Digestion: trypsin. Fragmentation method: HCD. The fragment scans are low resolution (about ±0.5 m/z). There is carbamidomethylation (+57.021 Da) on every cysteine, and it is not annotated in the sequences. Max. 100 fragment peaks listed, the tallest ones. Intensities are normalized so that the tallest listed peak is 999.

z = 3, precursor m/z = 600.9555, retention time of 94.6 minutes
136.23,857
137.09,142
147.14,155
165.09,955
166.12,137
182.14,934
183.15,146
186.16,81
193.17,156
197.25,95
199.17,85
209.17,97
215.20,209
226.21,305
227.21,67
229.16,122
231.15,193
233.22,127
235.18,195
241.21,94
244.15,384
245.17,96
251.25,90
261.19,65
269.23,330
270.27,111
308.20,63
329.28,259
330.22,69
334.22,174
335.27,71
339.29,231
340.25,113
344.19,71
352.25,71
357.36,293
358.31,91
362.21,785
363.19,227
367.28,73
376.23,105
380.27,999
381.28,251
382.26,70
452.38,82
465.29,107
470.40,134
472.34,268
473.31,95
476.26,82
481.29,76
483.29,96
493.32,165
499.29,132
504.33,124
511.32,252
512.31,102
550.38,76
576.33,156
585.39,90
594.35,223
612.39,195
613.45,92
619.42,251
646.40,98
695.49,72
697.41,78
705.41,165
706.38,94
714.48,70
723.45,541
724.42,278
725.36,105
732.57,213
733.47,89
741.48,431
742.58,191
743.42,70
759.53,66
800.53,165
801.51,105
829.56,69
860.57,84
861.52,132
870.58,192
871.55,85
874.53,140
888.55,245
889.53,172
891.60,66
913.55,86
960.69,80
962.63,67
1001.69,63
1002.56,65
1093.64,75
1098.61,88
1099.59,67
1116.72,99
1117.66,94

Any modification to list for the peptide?
No, none to report.

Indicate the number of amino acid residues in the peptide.
The peptide has 14 residues.

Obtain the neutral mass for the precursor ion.
With 1.00728 as the proton mass, (m/z − 1.00728) × 3 = 1799.845 Da.

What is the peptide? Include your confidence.
* EIHMTEFLDKLDFY (confidence 0.99)

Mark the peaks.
{"136.23": "Y immonium", "182.14": "y1", "215.20": "a2", "329.28": "y2", "352.25": "a3", "362.21": "b3-H2O or b6-H2O++", "380.27": "b3", "381.28": "b3 iso1", "483.29": "a4", "493.32": "b4-H2O", "511.32": "b4", "512.31": "b4 iso1", "594.35": "b5-H2O", "612.39": "b5", "613.45": "b5 iso1", "723.45": "b6-H2O", "724.42": "b6-H2O iso1", "741.48": "b6", "742.58": "b6 iso1", "800.53": "y6", "801.51": "y6 iso1", "888.55": "b7", "889.53": "b7 iso1", "913.55": "y7", "1001.69": "b8", "1098.61": "b9-H2O", "1099.59": "b9-H2O iso1"}